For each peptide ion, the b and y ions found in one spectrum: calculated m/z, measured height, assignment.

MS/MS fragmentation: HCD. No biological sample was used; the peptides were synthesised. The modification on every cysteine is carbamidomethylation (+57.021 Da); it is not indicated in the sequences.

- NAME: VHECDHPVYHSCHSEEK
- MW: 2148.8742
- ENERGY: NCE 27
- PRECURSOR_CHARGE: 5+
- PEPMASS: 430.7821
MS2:
147.113 : 29% = y1
237.135 : 83% = b2
246.619 : 26% = y4 2+
276.155 : 37% = y2
315.148 : 12% = y5 2+
338.475 : 6% = y8 3+
366.177 : 14% = b3
389.650 : 19% = b6 2+
395.163 : 13% = y6 2+
405.198 : 15% = y3
425.852 : 6% = y10 3+
438.177 : 31% = b7 2+
438.679 : 68% = y7 2+
458.203 : 100% = y11 3+
487.711 : 27% = b8 2+
492.230 : 44% = y4
503.889 : 8% = y12 3+
507.209 : 34% = y8 2+
569.243 : 20% = b9 2+
588.741 : 54% = y9 2+
595.575 : 11% = y14 3+
629.289 : 29% = y5
638.275 : 32% = y10 2+
641.235 : 19% = b5
686.801 : 35% = y11 2+
761.304 : 6% = b12 2+
778.294 : 18% = b6
789.320 : 7% = y6
876.352 : 23% = y7
//

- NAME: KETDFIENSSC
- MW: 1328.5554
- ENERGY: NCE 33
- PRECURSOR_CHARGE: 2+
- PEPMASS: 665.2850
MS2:
179.048 : 100% = y1
258.145 : 4% = b2
266.081 : 43% = y2
353.113 : 8% = y3
359.193 : 4% = b3
467.155 : 3% = y4
474.219 : 9% = b4
532.748 : 2% = b9 2+
596.198 : 2% = y5
621.288 : 11% = b5
734.372 : 14% = b6
863.415 : 8% = b7
977.457 : 4% = b8
1064.490 : 3% = b9
1151.521 : 1% = b10
//

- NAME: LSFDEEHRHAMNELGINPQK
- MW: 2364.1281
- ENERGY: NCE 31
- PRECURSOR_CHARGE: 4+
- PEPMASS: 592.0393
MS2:
147.113 : 18% = y1
201.123 : 19% = b2
243.637 : 2% = y4 2+
275.171 : 6% = y2
300.179 : 2% = y5 2+
372.224 : 55% = y3
486.267 : 36% = y4
532.900 : 4% = b13 3+
576.265 : 5% = b9 2+
591.965 : 4% = y15 3+
599.351 : 9% = y5
611.784 : 9% = b10 2+
656.373 : 87% = y6
677.304 : 7% = b11 2+
722.345 : 18% = y18 3+
734.325 : 25% = b12 2+
751.355 : 28% = y19 3+
754.394 : 4% = y13 2+
769.457 : 11% = y7
798.847 : 100% = b13 2+
822.923 : 6% = y14 2+
855.389 : 6% = b14 2+
883.899 : 31% = b15 2+
940.441 : 3% = b16 2+
997.463 : 3% = b17 2+
1009.479 : 3% = y17 2+
1012.542 : 3% = y9
//

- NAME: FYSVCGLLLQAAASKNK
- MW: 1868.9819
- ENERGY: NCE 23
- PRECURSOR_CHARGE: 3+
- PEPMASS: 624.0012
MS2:
311.139 : 20% = b2
398.171 : 5% = b3
547.320 : 1% = y5
607.367 : 5% = y12 2+
687.382 : 20% = y13 2+
689.394 : 2% = y7
736.916 : 12% = y14 2+
780.432 : 100% = y15 2+
817.453 : 2% = y8
861.964 : 10% = y16 2+
930.537 : 1% = y9
//

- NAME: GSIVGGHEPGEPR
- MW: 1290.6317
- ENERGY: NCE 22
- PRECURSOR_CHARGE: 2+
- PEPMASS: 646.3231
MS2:
175.119 : 2% = y1
258.145 : 21% = b3
272.172 : 100% = y2
357.213 : 11% = b4
401.214 : 1% = y3
411.199 : 6% = y7 2+
414.235 : 3% = b5
439.709 : 7% = y8 2+
458.236 : 2% = y4
468.220 : 29% = y9 2+
471.256 : 2% = b6
510.741 : 1% = b11 2+
517.754 : 44% = y10 2+
555.289 : 66% = y5
574.296 : 22% = y11 2+
608.315 : 19% = b7
617.812 : 5% = y12 2+
684.331 : 20% = y6
737.358 : 57% = b8
821.390 : 11% = y7
834.410 : 2% = b9
878.411 : 14% = y8
935.433 : 47% = y9
1020.474 : 63% = b11
1034.501 : 11% = y10
//

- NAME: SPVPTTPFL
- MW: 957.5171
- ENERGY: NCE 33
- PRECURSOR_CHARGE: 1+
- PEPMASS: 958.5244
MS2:
185.092 : 18% = b2
279.170 : 19% = y2
284.160 : 23% = b3
376.223 : 100% = y3
381.213 : 10% = b4
477.271 : 28% = y4
482.261 : 5% = b5
583.309 : 10% = b6
675.371 : 36% = y6
774.440 : 2% = y7
//

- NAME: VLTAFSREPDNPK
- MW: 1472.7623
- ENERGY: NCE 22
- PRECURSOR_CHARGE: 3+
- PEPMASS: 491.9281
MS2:
213.160 : 12% = b2
314.207 : 1% = b3
358.208 : 1% = y3
545.270 : 5% = y9 2+
580.788 : 9% = y10 2+
631.312 : 100% = y11 2+
687.854 : 14% = y12 2+
//

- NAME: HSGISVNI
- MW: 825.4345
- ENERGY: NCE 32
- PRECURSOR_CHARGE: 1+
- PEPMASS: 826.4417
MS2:
225.098 : 77% = b2
246.145 : 19% = y2
282.120 : 43% = b3
345.213 : 3% = y3
395.204 : 100% = b4
432.245 : 3% = y4
482.236 : 47% = b5
581.304 : 46% = b6
602.351 : 4% = y6
689.383 : 5% = y7
695.347 : 52% = b7
//

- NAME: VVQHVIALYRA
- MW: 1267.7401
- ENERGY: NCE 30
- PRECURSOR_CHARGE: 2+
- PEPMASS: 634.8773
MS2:
199.144 : 16% = b2
246.156 : 6% = y2
327.203 : 19% = b3
409.219 : 11% = y3
464.262 : 33% = b4
471.780 : 53% = y8 2+
522.303 : 13% = y4
535.809 : 26% = y9 2+
563.330 : 32% = b5
585.343 : 21% = y10 2+
590.353 : 12% = b10 2+
593.341 : 40% = y5
676.414 : 8% = b6
706.425 : 100% = y6
747.451 : 6% = b7
805.493 : 67% = y7
860.535 : 4% = b8
942.552 : 58% = y8
1070.611 : 26% = y9
//

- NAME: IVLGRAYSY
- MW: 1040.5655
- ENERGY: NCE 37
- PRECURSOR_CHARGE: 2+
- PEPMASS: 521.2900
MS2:
182.081 : 8% = y1
213.160 : 15% = b2
269.113 : 5% = y2
539.366 : 2% = b5
610.404 : 1% = b6
659.315 : 1% = y5
716.336 : 21% = y6
773.467 : 3% = b7
829.420 : 100% = y7
860.499 : 1% = b8
928.489 : 22% = y8
//

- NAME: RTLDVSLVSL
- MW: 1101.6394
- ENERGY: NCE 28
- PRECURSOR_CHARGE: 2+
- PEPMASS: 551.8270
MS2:
132.102 : 18% = y1
219.134 : 76% = y2
318.202 : 5% = y3
336.687 : 2% = b6 2+
393.229 : 7% = b7 2+
442.764 : 6% = b8 2+
486.267 : 15% = b4
585.336 : 7% = b5
672.367 : 25% = b6
785.452 : 100% = b7
884.520 : 96% = b8
971.552 : 13% = b9
//

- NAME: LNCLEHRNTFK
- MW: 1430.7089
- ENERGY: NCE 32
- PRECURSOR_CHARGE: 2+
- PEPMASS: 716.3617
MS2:
147.113 : 30% = y1
228.134 : 48% = b2
294.181 : 34% = y2
388.165 : 82% = b3
395.229 : 9% = y3
509.272 : 19% = y4
519.251 : 23% = b8 2+
569.775 : 59% = b9 2+
602.798 : 82% = y9 2+
630.292 : 11% = b5
643.309 : 45% = b10 2+
659.820 : 100% = y10 2+
665.373 : 31% = y5
767.350 : 11% = b6
802.432 : 99% = y6
923.452 : 17% = b7
931.474 : 80% = y7
1037.495 : 8% = b8
1044.558 : 50% = y8
1138.542 : 23% = b9
1204.589 : 50% = y9
1285.611 : 13% = b10
//

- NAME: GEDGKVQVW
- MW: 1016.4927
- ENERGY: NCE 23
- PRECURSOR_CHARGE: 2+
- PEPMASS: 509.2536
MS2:
187.071 : 27% = b2
205.097 : 72% = y1
302.098 : 8% = b3
304.166 : 18% = y2
357.674 : 5% = b7 2+
407.209 : 5% = b8 2+
416.222 : 1% = y7 2+
432.224 : 1% = y3
480.743 : 3% = y8 2+
487.215 : 3% = b5
531.293 : 2% = y4
586.283 : 5% = b6
714.342 : 27% = b7
716.409 : 14% = y6
813.410 : 100% = b8
831.436 : 53% = y7
//

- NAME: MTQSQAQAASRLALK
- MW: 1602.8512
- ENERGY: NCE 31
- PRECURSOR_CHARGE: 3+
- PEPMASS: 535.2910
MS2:
147.113 : 16% = y1
233.095 : 23% = b2
260.197 : 12% = y2
331.234 : 2% = y3
415.266 : 5% = y8 2+
479.296 : 11% = y9 2+
514.814 : 19% = y10 2+
578.844 : 18% = y11 2+
622.359 : 100% = y12 2+
686.389 : 80% = y13 2+
687.451 : 7% = y6
736.913 : 82% = y14 2+
758.488 : 14% = y7
829.525 : 24% = y8
957.584 : 13% = y9
1028.621 : 15% = y10
1156.680 : 2% = y11
1243.712 : 6% = y12
//